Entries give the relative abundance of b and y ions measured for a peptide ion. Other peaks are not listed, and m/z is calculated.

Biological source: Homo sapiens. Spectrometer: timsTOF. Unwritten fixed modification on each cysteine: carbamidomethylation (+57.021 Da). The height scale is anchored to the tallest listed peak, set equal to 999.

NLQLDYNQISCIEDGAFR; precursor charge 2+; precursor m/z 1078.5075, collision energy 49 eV
> 322.187 999 y2
> 356.193 564 b3
> 450.246 976 y4
> 469.277 681 b4
> 565.273 940 y5
> 584.304 505 b5
> 694.315 893 y6
> 747.367 118 b6
> 807.400 846 y7
> 861.410 658 b7
> 967.430 623 y8
> 989.469 776 b8
> 1054.462 717 y9
> 1102.553 599 b9
> 1167.546 540 y10
> 1687.738 540 y14

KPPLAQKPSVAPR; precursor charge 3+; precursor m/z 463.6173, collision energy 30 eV
> 313.685 263 y6 2+
> 343.209 368 y3
> 382.245 155 b7 2+
> 436.292 184 b4
> 441.761 355 y8 2+
> 442.277 285 y4
> 477.280 453 y9 2+
> 507.329 193 b5
> 529.309 466 y5
> 533.822 235 y10 2+
> 559.340 117 b11 2+
> 582.348 282 y11 2+
> 626.362 999 y6
> 630.875 244 y12 2+
> 635.388 282 b6
> 754.457 155 y7
> 763.482 146 b7
> 882.516 162 y8
> 953.553 317 y9
> 1066.637 114 y10
> 1163.690 206 y11

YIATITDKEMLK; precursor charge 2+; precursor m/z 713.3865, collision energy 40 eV
> 260.197 920 y2
> 277.155 821 b2
> 348.192 445 b3
> 449.239 287 b4
> 520.280 752 y4
> 648.375 999 y5
> 663.371 673 b6
> 763.402 406 y6
> 778.398 495 b7
> 864.450 920 y7
> 906.493 514 b8
> 977.534 435 y8
> 1078.581 663 y9
> 1149.618 544 y10
> 1262.702 732 y11
> 1279.660 287 b11

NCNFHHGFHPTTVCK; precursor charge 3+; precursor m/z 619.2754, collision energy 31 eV
> 275.081 532 b2
> 307.143 434 y2
> 337.129 557 b5 2+
> 389.124 893 b3
> 421.713 950 y7 2+
> 507.260 631 y4
> 536.192 254 b4
> 576.233 794 b9 2+
> 592.287 672 y10 2+
> 660.817 729 y11 2+
> 673.251 516 b5
> 705.360 778 y6
> 734.351 442 y12 2+
> 775.341 647 b13 2+
> 791.373 500 y13 2+
> 810.310 491 b6
> 842.419 606 y7
> 855.357 500 b14 2+
> 871.388 999 y14 2+
> 989.487 197 y8
> 1046.509 74 y9

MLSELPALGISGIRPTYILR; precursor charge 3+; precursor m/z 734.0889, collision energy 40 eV
> 245.132 308 b2
> 332.164 512 b3
> 574.291 999 b5
> 671.343 265 b6
> 673.401 518 y12 2+
> 813.988 857 y15 2+
> 870.530 351 y16 2+
> 935.051 351 y17 2+
> 978.568 863 y18 2+
> 1035.109 746 y19 2+
> 1345.795 302 y12

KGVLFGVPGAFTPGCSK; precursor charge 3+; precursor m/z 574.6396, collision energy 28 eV
> 394.175 578 y3
> 451.197 487 y4
> 511.242 768 y10 2+
> 548.250 999 y5
> 602.366 917 b6
> 649.297 694 y6
> 701.434 595 b7
> 796.366 818 y7
> 797.408 603 y16 2+
> 855.509 454 b9
> 867.403 883 y8
> 924.424 561 y9
> 926.546 388 b10
> 1021.477 471 y10
> 1073.614 801 b11

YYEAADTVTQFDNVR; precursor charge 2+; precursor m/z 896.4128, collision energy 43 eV
> 327.134 392 b2
> 456.177 999 b3
> 503.257 260 y4
> 527.214 429 b4
> 598.251 255 b5
> 650.326 516 y5
> 713.278 132 b6
> 778.384 287 y6
> 814.325 201 b7
> 879.432 333 y7
> 913.394 255 b8
> 978.500 297 y8
> 1079.548 297 y9
> 1194.575 228 y10
> 1265.612 224 y11
> 1289.568 59 b11
> 1336.649 91 y12